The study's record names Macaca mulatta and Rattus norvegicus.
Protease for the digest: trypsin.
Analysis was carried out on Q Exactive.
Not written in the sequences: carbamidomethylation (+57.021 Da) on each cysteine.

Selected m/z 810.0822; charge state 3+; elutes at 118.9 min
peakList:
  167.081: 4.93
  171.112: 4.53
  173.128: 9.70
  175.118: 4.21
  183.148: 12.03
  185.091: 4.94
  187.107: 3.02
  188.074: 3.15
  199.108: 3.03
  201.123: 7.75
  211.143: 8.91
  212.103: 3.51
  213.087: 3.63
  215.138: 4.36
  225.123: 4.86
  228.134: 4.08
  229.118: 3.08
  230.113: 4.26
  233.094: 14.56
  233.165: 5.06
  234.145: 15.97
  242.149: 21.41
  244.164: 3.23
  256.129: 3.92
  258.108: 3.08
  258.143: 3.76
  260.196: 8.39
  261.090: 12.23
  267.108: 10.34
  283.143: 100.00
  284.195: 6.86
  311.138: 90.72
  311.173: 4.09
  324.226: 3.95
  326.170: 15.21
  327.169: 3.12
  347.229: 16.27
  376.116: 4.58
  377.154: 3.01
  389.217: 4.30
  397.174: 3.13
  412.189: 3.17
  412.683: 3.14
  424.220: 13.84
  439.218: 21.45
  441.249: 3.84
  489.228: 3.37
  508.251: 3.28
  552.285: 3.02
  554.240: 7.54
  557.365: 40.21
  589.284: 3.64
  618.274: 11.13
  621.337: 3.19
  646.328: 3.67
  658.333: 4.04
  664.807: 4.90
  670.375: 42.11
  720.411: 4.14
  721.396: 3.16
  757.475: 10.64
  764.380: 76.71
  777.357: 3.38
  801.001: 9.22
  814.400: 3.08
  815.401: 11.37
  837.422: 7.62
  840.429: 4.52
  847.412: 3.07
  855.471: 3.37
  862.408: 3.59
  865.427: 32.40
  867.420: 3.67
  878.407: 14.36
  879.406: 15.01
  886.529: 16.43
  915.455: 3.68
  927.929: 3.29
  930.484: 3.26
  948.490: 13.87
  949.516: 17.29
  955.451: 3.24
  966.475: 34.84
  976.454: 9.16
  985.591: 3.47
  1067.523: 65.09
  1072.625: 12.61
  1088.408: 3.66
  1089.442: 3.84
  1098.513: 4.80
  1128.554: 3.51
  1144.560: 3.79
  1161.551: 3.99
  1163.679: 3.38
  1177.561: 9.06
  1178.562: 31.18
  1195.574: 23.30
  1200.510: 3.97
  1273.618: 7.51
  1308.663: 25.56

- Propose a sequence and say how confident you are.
  MEDTLEHTDKGVSVETVPILSK (confidence 99%)

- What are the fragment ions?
  a(2) 233.094
y(2) 234.145
b(2) 261.090
y(3) 347.229
b(3) 376.116
y(5) 557.365
y(7) 757.475
y(16)^2 855.471
y(8) 886.529
b(17)-NH3^2 927.929
b(18)-NH3^2 976.454
y(9) 985.591
y(10) 1072.625
b(10) 1200.510
Likely co-fragmented peptide: YFLQTTTPLDYEK (2+), giving b(2) 311.138, b(3) 424.220, y(3) 439.218, b(4) 552.285, y(6) 764.380, y(7) 865.427, y(8) 966.475, y(9) 1067.523, y(10) 1195.574, y(11) 1308.663